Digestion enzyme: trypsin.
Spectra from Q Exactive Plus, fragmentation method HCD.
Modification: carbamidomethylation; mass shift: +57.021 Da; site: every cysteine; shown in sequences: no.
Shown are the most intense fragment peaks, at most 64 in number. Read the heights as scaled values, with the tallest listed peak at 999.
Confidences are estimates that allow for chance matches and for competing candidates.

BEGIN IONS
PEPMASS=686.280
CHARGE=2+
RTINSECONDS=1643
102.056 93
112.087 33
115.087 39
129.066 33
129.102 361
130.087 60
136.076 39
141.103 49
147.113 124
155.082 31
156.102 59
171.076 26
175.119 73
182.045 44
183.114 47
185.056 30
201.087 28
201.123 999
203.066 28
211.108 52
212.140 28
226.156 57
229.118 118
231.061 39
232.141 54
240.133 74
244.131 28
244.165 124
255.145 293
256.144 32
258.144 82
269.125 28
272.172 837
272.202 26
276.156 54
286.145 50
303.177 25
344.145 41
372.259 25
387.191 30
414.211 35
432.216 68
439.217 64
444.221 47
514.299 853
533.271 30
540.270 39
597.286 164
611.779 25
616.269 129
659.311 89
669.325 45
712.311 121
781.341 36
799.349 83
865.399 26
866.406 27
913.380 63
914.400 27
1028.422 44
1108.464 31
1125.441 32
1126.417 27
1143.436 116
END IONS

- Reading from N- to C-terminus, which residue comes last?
  K, lysine.

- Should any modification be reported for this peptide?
  Affirmative: deamidation on N7.

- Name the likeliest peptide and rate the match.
  DIDDNSN[Deamidated]GTYEK
Probability correct: 0.99

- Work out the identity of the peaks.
  * 102.056 = imm(E)
* 129.102 = y1-H2O
* 130.087 = y1-NH3
* 136.076 = imm(Y)
* 147.113 = y1
* 201.123 = a2
* 211.108 = b2-H2O
* 229.118 = b2
* 258.144 = y2-H2O
* 276.156 = y2
* 344.145 = b3
* 439.217 = y3
* 540.270 = y4
* 597.286 = y5
* 712.311 = y6
* 781.341 = y7-H2O
* 799.349 = y7
* 913.380 = y8
* 1028.422 = y9
* 1125.441 = y10-H2O
* 1126.417 = y10-NH3
* 1143.436 = y10

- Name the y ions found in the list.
  y1, y2, y3, y4, y5, y6, y7, y8, y9 and y10.

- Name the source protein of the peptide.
  Histone-lysine N-methyltransferase 2C (KMT2C, Q8NEZ4), residues 172 to 183.